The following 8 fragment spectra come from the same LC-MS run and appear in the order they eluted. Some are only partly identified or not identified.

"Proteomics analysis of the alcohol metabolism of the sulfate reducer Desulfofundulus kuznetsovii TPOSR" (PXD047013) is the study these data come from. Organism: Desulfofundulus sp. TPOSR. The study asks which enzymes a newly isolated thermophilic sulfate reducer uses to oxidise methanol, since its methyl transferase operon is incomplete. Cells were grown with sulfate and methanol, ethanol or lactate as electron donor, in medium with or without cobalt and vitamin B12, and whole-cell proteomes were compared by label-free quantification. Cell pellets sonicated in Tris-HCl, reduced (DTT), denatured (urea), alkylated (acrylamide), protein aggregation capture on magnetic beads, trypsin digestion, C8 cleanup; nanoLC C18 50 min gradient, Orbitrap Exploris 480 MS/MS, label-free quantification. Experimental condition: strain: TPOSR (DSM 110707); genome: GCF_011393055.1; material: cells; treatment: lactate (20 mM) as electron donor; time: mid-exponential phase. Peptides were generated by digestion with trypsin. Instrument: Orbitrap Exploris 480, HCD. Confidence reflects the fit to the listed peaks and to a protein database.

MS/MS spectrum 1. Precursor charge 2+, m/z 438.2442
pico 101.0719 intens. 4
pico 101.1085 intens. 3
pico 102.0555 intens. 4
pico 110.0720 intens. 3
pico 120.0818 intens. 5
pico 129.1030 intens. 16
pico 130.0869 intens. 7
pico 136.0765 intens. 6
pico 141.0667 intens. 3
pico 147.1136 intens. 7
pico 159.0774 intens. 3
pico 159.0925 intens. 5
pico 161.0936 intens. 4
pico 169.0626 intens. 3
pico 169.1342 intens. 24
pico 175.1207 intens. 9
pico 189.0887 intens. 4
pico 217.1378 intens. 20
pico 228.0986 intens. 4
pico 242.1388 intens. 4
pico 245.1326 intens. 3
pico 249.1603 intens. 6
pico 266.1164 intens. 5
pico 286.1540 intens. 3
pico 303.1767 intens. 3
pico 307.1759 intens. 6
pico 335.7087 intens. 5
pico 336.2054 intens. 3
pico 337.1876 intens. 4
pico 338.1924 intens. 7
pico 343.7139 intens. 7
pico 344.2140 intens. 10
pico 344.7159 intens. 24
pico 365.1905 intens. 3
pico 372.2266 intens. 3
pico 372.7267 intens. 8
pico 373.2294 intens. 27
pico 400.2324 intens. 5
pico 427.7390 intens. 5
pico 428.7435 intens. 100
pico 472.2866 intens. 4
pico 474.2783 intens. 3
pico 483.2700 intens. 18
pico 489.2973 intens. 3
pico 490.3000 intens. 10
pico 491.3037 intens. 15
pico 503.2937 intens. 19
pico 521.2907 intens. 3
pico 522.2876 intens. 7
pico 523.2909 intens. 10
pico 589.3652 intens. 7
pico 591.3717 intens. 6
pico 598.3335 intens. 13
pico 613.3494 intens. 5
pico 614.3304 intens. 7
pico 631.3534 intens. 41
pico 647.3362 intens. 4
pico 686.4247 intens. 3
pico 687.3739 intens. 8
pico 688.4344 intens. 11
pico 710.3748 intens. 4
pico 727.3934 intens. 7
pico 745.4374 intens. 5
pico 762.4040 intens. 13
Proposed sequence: LMQSIQR
Confidence: likely, 75%
Alternative assignments: other, long shot, 25%
Precursor neutral mass: 874.474 Da
Fragment matches: 175.1207 y1, 303.1767 y2, 503.2937 y4, 631.3534 y5, 762.4040 y6, 245.1326 b2, 286.1540 y2-NH3, 613.3494 y5-H2O, 614.3304 y5-NH3, 307.1759 y5-H2O 2+, 217.1378 a2, 101.0719 imm Q

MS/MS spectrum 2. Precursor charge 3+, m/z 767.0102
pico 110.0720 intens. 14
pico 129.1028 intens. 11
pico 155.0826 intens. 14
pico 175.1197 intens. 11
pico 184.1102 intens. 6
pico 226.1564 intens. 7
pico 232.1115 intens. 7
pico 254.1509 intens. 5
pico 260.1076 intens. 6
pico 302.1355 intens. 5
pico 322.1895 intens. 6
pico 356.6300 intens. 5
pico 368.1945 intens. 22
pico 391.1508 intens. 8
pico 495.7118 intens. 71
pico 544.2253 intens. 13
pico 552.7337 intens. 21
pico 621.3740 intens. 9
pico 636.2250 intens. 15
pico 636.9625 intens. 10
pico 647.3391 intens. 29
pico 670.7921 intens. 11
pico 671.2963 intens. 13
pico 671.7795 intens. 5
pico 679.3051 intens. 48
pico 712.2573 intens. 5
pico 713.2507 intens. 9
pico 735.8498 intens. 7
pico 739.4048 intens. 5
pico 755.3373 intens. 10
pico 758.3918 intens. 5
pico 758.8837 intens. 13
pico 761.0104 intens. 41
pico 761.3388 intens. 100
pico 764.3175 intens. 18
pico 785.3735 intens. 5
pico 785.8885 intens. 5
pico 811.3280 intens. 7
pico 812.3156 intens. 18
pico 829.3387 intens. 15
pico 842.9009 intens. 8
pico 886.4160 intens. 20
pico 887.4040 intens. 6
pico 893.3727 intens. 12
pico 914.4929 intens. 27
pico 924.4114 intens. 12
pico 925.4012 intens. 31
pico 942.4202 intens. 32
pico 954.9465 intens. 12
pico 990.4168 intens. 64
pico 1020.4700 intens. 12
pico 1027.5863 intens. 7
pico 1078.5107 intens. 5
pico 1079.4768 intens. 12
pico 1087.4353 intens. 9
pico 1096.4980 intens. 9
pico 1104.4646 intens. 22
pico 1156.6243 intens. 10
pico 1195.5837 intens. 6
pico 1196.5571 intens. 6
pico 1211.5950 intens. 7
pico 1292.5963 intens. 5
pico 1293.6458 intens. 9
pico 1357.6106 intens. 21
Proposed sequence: no peptide assigned
Precursor neutral mass: 2298.009 Da

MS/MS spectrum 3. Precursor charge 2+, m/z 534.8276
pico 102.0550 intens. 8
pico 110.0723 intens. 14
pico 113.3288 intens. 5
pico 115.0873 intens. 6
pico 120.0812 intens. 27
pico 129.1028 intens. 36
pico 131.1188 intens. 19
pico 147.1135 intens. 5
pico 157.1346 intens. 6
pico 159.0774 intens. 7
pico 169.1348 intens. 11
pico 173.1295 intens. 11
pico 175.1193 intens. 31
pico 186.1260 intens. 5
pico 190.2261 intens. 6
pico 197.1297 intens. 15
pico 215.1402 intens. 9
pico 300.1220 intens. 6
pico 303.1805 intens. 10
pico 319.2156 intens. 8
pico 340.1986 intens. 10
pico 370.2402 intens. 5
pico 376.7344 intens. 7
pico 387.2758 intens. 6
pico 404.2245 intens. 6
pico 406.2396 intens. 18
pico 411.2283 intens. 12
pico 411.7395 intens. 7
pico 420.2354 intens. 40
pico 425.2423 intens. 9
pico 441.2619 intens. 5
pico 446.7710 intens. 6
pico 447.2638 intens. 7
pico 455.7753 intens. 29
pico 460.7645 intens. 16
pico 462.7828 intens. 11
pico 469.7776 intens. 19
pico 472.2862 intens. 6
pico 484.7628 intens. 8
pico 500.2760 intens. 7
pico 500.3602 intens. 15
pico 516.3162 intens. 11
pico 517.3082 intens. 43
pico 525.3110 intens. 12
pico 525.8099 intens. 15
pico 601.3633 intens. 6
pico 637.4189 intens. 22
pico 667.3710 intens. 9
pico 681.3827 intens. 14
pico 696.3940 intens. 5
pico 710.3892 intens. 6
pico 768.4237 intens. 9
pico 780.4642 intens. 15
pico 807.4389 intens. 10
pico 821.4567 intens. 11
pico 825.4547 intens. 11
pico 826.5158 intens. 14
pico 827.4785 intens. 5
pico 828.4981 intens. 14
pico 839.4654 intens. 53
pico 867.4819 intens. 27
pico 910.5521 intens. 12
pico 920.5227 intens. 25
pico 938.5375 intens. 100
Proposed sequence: no confident match
Precursor neutral mass: 1067.641 Da

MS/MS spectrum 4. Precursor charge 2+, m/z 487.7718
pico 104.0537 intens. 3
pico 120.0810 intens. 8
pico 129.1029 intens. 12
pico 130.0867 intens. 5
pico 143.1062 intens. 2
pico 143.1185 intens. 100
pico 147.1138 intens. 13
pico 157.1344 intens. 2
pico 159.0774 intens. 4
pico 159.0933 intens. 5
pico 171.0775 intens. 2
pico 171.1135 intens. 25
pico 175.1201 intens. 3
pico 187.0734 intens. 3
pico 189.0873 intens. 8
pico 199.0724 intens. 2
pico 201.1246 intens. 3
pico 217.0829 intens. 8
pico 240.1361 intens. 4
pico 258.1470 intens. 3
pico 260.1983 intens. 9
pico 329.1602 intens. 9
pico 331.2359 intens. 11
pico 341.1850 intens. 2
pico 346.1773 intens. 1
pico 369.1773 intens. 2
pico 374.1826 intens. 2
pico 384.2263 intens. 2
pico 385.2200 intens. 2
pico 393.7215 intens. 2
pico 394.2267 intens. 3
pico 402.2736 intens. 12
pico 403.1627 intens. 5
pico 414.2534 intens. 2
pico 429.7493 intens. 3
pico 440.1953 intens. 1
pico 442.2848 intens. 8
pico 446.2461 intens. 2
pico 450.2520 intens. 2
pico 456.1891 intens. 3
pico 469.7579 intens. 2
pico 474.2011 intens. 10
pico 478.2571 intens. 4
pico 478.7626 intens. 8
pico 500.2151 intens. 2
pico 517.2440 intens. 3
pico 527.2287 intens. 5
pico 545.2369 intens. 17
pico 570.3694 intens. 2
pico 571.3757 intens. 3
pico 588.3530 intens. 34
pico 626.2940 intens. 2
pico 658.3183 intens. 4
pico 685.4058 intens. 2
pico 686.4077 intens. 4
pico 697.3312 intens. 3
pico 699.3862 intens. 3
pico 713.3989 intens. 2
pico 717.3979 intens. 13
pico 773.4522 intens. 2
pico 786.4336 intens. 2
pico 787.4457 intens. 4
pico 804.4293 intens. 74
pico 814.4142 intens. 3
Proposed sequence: GLSEWAAIK
Confidence: near certain, 99%
Alternative assignments: nothing close
Share of listed intensity explained: 77%
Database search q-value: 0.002
Precursor neutral mass: 973.529 Da
Fragment matches: 147.1138 y1, 260.1983 y2, 331.2359 y3, 402.2736 y4, 588.3530 y5, 717.3979 y6, 804.4293 y7, 171.1135 b2, 258.1470 b3, 129.1029 y1-H2O, 130.0867 y1-NH3, 699.3862 y6-H2O, 450.2520 y8-H2O 2+, 240.1361 b3-H2O, 369.1773 b4-H2O, 626.2940 b6-H2O, 697.3312 b7-H2O, 143.1185 a2, 478.7626 precursor-H2O 2+, 189.0873 SE-CO internal, 199.0724 SE-H2O internal, 201.1246 LS internal, 217.0829 SE internal, 329.1602 WAA internal, 403.1627 SEW internal, 474.2011 SEWA internal, 159.0933 imm W

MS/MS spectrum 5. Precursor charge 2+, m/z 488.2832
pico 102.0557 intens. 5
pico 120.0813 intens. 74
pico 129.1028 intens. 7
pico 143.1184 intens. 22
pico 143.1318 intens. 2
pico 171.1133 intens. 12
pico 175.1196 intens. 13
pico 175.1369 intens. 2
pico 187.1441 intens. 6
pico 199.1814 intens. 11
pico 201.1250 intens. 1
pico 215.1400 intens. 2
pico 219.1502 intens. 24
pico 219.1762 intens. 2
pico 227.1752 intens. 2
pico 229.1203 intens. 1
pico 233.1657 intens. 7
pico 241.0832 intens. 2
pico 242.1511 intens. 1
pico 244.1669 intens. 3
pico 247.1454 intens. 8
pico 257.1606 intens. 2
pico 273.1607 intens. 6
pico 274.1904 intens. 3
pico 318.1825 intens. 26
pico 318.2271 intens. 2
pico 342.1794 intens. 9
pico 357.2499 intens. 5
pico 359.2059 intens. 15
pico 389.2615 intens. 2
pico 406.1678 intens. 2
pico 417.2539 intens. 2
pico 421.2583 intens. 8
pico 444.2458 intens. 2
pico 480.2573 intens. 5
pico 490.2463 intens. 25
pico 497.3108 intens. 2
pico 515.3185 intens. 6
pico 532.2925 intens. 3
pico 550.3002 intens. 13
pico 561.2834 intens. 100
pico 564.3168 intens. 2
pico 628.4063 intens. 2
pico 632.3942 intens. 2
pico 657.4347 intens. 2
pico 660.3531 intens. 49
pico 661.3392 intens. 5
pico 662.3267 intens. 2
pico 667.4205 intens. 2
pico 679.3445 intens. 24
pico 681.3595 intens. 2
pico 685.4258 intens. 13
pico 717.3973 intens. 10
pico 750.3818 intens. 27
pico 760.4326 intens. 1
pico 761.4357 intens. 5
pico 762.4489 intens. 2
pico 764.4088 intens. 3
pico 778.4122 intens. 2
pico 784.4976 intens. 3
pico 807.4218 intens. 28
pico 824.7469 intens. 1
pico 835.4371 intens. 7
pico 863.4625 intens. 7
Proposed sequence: no reliable match
Precursor neutral mass: 974.552 Da
Seems to contain ions of: KLVSSLGVEEFVR/3 at m/z 488.28, with 175.1196 y1, 421.2583 y3, 515.3185 b5, 550.3002 y4, 628.4063 b6, 679.3445 y5, 685.4258 b7, 778.4122 y6, 784.4976 b8

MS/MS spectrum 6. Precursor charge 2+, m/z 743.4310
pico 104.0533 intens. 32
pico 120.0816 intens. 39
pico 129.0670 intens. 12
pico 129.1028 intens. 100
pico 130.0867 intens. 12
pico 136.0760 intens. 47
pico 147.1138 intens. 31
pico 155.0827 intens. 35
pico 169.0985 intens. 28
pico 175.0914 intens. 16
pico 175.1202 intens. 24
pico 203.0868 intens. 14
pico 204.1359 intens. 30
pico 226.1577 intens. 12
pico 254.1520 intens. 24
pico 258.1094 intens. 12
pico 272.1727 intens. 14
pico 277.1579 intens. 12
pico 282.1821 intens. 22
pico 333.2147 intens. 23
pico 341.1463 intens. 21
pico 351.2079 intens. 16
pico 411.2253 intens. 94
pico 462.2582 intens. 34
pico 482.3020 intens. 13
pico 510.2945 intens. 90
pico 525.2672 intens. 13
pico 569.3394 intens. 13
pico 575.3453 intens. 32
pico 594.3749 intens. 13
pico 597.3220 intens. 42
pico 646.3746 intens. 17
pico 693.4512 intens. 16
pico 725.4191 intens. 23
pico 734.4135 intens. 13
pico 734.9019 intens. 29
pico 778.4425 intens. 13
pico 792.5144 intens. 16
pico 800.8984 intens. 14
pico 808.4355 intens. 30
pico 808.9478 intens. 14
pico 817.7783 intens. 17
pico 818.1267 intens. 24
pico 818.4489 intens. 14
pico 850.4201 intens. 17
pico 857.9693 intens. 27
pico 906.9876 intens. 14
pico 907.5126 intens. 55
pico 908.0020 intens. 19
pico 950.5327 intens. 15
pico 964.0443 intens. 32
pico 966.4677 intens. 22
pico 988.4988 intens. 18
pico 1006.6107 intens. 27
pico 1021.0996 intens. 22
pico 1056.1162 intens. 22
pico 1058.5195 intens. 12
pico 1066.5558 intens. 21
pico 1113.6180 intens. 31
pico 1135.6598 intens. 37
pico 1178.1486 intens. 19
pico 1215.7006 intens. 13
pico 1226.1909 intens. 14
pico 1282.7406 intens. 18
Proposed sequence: not identified
Precursor neutral mass: 1484.847 Da

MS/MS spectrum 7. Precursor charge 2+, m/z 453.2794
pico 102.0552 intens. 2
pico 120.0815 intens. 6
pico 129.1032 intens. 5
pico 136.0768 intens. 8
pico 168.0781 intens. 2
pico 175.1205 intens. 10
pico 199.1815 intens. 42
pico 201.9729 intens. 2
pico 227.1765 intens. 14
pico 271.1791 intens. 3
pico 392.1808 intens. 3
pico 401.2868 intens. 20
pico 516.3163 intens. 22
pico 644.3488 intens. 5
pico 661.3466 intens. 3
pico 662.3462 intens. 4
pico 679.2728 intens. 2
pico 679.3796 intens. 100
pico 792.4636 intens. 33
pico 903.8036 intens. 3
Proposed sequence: ILYDLLR
Confidence: very likely, 95%
Alternative assignments: nothing close
Share of listed intensity explained: 88%
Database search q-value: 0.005
Precursor neutral mass: 904.544 Da
Fragment matches: 175.1205 y1, 401.2868 y3, 516.3163 y4, 679.3796 y5, 792.4636 y6, 227.1765 b2, 271.1791 y2-NH3, 199.1815 a2, 392.1808 LYD internal, 136.0768 imm Y

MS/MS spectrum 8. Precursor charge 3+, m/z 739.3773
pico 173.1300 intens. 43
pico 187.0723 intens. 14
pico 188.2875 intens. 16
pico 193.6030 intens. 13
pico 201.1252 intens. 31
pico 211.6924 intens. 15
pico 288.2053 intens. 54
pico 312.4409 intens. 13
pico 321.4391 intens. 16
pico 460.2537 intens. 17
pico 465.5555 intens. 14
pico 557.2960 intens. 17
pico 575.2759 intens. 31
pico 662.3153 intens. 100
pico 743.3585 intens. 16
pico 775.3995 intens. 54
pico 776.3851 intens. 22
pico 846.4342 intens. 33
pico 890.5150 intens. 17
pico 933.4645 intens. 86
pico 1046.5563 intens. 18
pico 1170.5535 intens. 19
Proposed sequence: no reliable match
Precursor neutral mass: 2215.110 Da